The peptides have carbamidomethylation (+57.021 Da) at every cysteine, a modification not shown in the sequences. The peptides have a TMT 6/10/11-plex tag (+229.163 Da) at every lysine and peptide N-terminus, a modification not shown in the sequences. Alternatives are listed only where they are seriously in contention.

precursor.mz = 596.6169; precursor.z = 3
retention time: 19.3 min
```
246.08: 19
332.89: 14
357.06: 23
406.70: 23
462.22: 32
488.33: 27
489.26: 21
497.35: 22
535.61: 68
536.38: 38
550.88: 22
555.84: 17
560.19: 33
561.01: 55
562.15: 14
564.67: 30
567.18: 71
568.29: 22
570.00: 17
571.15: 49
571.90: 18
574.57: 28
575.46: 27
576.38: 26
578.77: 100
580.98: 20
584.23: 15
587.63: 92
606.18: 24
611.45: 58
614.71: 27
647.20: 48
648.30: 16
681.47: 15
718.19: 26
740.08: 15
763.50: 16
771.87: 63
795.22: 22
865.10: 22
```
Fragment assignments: y(2)+ +AR (246.08), y(5)+ +AQD (560.19), y(6)+ +S (647.20), y(7)+ +A (718.19), y(9)++ +QM[Oxidation] (497.35), y(11)++ +PM (611.45), b(3)+ +HEA (567.18), b(5)+ +PM (795.22), b(6)++ +Q (462.22), b(7)++ +M[Oxidation] (535.61), b(8)++ +A (571.15), b(9)++ +S (614.71), b(12)++ +AQD (771.87), b(3)+ iso1 (568.29), y(6)+ iso1 (648.30)
What it could be:
#1 HEAPMQM[Oxidation]ASAQDAR | 98%
Modified residues: oxidation on M7
Elemental formula: C69[13C]4H119N22[15N]O25S2
Monoisotopic mass: 1786.8293 Da
Mass error: -0.3 ppm
Explained intensity: 45%
Backbone bonds with an ion: 7 of 13
Observed mass: 1786.829 Da
Stretches of unproven order: H1-A3, P4-M5, A10-D12, A13-R14

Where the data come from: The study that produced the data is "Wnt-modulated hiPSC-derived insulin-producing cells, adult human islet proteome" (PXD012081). The analysed material came from Homo sapiens. Sample conditions: run type: fraction series; material: hiPSC-derived pancreatic endocrine cells and adult pancreatic islets (mixed in TMT pool); extract: basic pH reversed-phase peptide fraction. Enzymatic digestion was performed using trypsin. Instrument used: Orbitrap Fusion. Fragmentation used: CID. Low-resolution MS/MS; allow 0.5 m/z on fragment masses.